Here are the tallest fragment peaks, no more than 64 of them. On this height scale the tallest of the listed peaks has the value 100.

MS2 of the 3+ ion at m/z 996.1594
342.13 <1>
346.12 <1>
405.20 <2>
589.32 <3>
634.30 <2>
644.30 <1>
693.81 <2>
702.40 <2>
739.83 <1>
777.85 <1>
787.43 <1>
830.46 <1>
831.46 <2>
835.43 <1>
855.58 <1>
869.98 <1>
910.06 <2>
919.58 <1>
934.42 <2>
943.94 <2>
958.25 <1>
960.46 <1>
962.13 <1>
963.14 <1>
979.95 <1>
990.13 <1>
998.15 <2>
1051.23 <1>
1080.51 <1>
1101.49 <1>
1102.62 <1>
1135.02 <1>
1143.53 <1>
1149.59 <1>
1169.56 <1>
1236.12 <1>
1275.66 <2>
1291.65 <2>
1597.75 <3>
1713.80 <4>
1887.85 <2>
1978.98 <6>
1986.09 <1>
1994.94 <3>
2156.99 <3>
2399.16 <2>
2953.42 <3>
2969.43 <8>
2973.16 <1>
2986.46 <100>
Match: unidentified

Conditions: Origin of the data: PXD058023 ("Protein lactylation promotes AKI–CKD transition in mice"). Material from Mus musculus was analysed. The study asks whether protein lactylation drives the transition from acute kidney injury to chronic kidney disease in mice. Severe and moderate ischemic AKI models (35 or 25 min bilateral renal ischemia) were compared, and the lactylome of kidney tissue was profiled over time after injury. The sample: material: kidney. The sample was digested using trypsin. Data were collected on timsTOF Pro. These are deconvoluted peaks, so an ion of higher charge, the precursor included, can appear at its 1+ m/z.